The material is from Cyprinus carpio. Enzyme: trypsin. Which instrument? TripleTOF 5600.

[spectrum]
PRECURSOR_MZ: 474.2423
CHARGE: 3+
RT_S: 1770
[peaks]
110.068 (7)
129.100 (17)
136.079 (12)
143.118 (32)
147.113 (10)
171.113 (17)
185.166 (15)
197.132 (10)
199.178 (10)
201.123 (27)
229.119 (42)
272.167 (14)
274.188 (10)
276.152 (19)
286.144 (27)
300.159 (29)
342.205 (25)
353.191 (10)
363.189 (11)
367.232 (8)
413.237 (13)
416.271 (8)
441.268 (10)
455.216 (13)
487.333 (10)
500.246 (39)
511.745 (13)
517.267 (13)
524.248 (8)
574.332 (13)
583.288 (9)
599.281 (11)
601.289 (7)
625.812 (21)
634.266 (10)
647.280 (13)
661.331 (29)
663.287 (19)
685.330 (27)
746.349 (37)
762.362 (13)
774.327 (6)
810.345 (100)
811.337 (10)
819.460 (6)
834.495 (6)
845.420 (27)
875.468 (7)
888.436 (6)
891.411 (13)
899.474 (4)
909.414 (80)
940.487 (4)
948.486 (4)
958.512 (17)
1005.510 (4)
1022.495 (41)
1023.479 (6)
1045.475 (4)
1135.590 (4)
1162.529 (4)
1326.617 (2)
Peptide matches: {"VADLLVYM[Oxidation]HSKE": "99%"}
Mods: oxidation on M8
Theoretical neutral mass: 1419.7068 Da
Intensity explained: 65%
Backbone bonds with an ion: 10 of 11
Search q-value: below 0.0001
Residues the ladder does not order: K11-E12
Fragment annotation:
810.345  y6+
909.414  y7+
229.119  internal DL
1022.495  y8+
500.246  y4+
746.349  y6-CH4SO+
143.118  a2+
661.331  y11++
286.144  b3+
201.123  internal DL-CO
845.420  y7-CH4SO+
342.205  internal DLL
625.812  y10++
276.152  y2+
171.113  b2+
647.280  y5+
455.216  y7++
891.411  y7-H2O+
413.237  internal ADLL
511.745  y8++
363.189  y3+
353.191  internal HSK
441.268  internal DLLV
583.288  y5-CH4SO+
1135.590  y9+